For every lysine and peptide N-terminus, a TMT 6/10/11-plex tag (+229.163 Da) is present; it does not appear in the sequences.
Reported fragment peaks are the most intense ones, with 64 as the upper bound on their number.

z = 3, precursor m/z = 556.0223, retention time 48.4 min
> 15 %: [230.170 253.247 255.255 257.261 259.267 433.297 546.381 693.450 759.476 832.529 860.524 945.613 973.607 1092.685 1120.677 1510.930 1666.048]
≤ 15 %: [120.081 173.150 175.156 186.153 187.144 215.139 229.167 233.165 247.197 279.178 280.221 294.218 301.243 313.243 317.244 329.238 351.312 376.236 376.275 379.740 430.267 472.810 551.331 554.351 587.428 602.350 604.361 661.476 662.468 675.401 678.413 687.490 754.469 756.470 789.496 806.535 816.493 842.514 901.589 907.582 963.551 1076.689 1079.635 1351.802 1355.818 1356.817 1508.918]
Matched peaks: 376.275 -> y1, 433.297 -> y2, 546.381 -> y3, 693.450 -> y4, 806.535 -> y5, 907.582 -> y6, 1079.635 -> y8, 587.428 -> b1, 294.218 -> b1++, 759.476 -> b3, 860.524 -> b4, 973.607 -> b5, 1120.677 -> b6, 842.514 -> b4-H2O, 832.529 -> a4, 945.613 -> a5, 1092.685 -> a6, 1666.048 -> parent, 120.081 -> Imm-F, 230.170 -> cleaved tag
Likeliest peptide: KGDTIFIGK [0.99]
Modified residues: only the fixed ones | Calculated mass: 1665.0434 Da | Mass error: +1.0 ppm | Explained intensity: 51% | Species: Pisum sativum | Measured neutral mass: 1665.045 Da | Residues whose order the peaks leave open: G2-D3

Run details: The sample was prepared from Lathyrus oleraceus subsp. oleraceus. Conditions of this sample: material: seed protein isolate. The protease here was trypsin. MS used: Q Exactive.